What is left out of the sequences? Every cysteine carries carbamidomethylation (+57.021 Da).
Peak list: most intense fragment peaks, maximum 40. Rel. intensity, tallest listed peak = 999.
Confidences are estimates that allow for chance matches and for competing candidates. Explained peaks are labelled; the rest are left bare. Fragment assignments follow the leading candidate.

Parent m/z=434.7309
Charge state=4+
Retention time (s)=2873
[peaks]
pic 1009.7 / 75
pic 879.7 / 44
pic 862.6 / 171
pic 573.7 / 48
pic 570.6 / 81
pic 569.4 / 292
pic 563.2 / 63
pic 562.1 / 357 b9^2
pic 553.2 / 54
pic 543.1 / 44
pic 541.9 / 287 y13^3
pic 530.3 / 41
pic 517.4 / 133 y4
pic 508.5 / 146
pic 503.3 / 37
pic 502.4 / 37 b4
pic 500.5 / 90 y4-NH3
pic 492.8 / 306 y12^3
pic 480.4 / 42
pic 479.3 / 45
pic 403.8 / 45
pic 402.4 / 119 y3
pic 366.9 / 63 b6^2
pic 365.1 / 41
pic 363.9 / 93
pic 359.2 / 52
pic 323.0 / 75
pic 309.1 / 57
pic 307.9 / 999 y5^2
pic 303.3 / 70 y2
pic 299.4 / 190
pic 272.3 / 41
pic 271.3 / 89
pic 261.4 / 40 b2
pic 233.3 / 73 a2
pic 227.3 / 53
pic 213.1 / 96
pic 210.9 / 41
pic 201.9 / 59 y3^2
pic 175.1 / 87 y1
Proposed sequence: LFKIDDFQDPDVKR
Conf.: 99%
Error: +0.2 ppm | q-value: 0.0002

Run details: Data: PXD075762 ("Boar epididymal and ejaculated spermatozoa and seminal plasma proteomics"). In terms of species, the sample is from Sus scrofa domesticus. Sample conditions: strain: Pietrain; material: epididymal spermatozoa; health: mature fertile; fraction: gel band 15; extract: SDS extraction, SDS-PAGE in-gel tryptic digest. Enzyme used for proteolysis: trypsin. Spectra from LTQ Orbitrap Velos, fragmentation method CID. Fragments were measured at unit resolution, so match them within 0.5 m/z.